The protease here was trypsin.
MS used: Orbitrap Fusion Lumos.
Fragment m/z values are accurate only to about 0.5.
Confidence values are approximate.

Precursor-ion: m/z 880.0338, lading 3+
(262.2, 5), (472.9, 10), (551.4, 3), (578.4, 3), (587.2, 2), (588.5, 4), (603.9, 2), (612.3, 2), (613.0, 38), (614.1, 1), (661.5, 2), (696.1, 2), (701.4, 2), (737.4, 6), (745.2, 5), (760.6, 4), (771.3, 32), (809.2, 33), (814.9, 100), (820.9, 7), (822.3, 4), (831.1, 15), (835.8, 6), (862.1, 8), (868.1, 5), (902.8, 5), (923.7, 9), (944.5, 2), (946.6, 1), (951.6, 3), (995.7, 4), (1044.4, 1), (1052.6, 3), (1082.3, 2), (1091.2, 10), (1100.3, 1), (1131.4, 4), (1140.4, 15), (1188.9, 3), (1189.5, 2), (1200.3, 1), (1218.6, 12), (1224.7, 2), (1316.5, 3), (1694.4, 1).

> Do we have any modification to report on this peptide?
Yes, the peptide has a TMT 6/10/11-plex tag on the N-terminus, phosphorylation on S9 and phosphorylation on S11.

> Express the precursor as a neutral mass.
A neutral mass of 2637.080 Da follows from (m/z − 1.00728) × 3.

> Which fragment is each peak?
* 613.0 = b9-H3PO4++
* 809.2 = b12-H3PO4++
* 771.3 = b5-NH3
* 1140.4 = b19-H3PO4++
* 1218.6 = y12-H3PO4
* 472.9 = b6++
* 923.7 = y9
* 737.4 = y7
* 745.2 = b11-H3PO4++
* 262.2 = y2
* 902.8 = b14-H3PO4++
* 1131.4 = b18++
* 588.5 = b3
* 760.6 = a5
* 995.7 = b16-H3PO4++
* 578.4 = b8++
* 951.6 = b14++
* 551.4 = y5
* 1052.6 = y10
* 1316.5 = y12
* 1224.7 = b9-H3PO4
* 701.4 = b4
* 661.5 = b10-H3PO4++

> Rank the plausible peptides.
{"(+229.16)-TQEISRPNS(+79.97)PS(+79.97)EGEGESSDSR": 0.99}

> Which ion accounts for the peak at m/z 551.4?
The peak at m/z 551.4 is the ion y5, which here means the last 5 residues (SSDSR), charge 1+.

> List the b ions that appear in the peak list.
b3, b4, b6, b8, b14 and b18.

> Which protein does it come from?
Arginine-glutamic acid dipeptide repeats protein (RERE, Q9P2R6), residues 671 to 691.

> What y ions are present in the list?
y2, y5, y7, y9, y10 and y12.